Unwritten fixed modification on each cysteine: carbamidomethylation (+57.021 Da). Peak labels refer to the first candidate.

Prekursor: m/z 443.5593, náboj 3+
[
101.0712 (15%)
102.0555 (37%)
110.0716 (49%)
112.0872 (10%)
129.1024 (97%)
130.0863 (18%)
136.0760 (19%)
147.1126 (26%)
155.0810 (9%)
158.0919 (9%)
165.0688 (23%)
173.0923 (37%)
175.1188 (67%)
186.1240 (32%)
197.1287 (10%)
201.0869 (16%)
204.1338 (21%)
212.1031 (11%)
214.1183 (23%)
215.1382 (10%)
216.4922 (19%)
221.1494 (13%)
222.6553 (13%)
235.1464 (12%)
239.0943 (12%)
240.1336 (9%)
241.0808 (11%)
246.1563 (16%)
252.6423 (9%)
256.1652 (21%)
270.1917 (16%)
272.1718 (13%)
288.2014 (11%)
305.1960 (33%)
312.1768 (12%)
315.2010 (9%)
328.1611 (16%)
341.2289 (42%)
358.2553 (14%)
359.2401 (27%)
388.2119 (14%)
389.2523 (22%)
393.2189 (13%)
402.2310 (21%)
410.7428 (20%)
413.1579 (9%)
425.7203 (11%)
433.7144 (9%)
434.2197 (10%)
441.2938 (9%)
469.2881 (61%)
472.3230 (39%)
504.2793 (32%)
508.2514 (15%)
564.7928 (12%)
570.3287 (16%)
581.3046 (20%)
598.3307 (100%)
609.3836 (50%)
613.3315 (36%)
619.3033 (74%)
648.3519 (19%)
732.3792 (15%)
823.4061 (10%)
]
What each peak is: y1 +R (175.12), y2 +H (312.18), y8++ (508.25), y9++ +I (564.79), b2 +AE (201.09), y1-NH3 (158.09), y7-CH4SO (823.41), a2 (173.09), imm E (102.06), imm H (110.07), imm R-NH3 (112.09)
Top hit: AEIKEM(ox)GEIHR
Confidence in the match: fairly high, 90%
Lower-ranked matches: none in contention
Modified residues: oxidation on M6; Formula: C55H93N17O19S; Theoretical neutral mass: 1327.6554 Da; Error: +0.5 ppm; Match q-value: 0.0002; Order taken from the database: A1-E2, K4-I9

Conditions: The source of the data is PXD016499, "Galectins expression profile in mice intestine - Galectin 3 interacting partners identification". The sample comes from Mus musculus. Experimental condition: strain: C57BL/6; material: jejunum enterocytes. The digesting enzyme was trypsin. The fragmentation method was HCD.